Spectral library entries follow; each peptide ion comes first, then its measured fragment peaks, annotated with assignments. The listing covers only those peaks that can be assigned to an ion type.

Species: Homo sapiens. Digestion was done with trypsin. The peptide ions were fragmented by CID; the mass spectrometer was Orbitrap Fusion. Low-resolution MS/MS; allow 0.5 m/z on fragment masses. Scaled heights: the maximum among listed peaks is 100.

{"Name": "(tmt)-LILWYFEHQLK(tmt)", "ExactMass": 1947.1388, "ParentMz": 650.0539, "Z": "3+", "mz_array": [343.23, 376.24, 377.75, 433.47, 456.33, 489.34, 490.42, 515.82, 569.38, 570.41, 597.30, 599.30, 600.30, 617.41, 644.40, 666.69, 730.68, 754.43, 755.47, 756.45, 787.00, 883.53, 918.51, 919.55, 1065.66, 1066.76, 1194.71], "intensity_array": [5, 37, 39, 21, 5, 71, 19, 8, 10, 4, 7, 7, 13, 55, 33, 37, 100, 18, 26, 9, 24, 6, 20, 10, 10, 5, 19], "ion": ["b1", "y1", "y4++", "y5-H2O++", "b2", "y2", "y2 13C", "y6++", "b3", "b3 13C", "y7++", "y3-H2O", "y3-NH3", "y3", "parent-H2O+++", "b8++", "b9++", "y4", "b4", "b4 13C", "b10++", "y5", "b5", "b5 13C", "b6", "b6 13C", "b7"]}
Reliability: 99%

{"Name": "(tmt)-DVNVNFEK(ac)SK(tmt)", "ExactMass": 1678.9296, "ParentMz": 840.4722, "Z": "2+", "mz_array": [345.22, 376.45, 416.35, 444.20, 463.26, 530.25, 558.30, 559.38, 629.34, 633.37, 657.27, 762.45, 763.40, 771.44, 831.81, 890.46, 909.54, 918.50, 919.54, 1023.57, 1024.64, 1047.60, 1122.74, 1217.71, 1219.71, 1304.74], "intensity_array": [47, 23, 13, 25, 36, 8, 68, 8, 29, 67, 41, 42, 13, 45, 100, 10, 39, 24, 7, 76, 8, 48, 33, 23, 7, 14], "ion": ["b1", "y1", "a2", "b2", "y2", "a3", "b3", "b3 13C", "a4", "y3", "b4", "y4", "y4 13C", "b5", "parent-H2O++", "a6", "y5", "b6", "b6 13C", "y6", "y6 13C", "b7", "y7", "b8", "y8-NH3", "b9"]}
Reliability: 99%

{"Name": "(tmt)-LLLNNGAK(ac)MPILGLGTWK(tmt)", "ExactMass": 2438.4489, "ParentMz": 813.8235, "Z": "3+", "mz_array": [376.39, 548.51, 562.33, 563.36, 607.41, 613.83, 663.31, 664.25, 719.15, 775.36, 860.96, 889.52, 890.54, 939.86, 1032.66, 1095.52, 1096.38, 1213.82, 1226.81, 1228.00], "intensity_array": [86, 98, 71, 17, 35, 47, 41, 18, 93, 46, 100, 53, 59, 32, 20, 25, 16, 21, 76, 47], "ion": ["y1", "b8++ or y13+++", "y2", "y2 13C", "y9++", "b9++", "y3", "y3 13C", "b11++", "b12++", "b14++", "b15++", "y6", "b16++", "b17++", "b8", "b8 13C", "y9", "b9", "b9 13C"]}
Reliability: 99%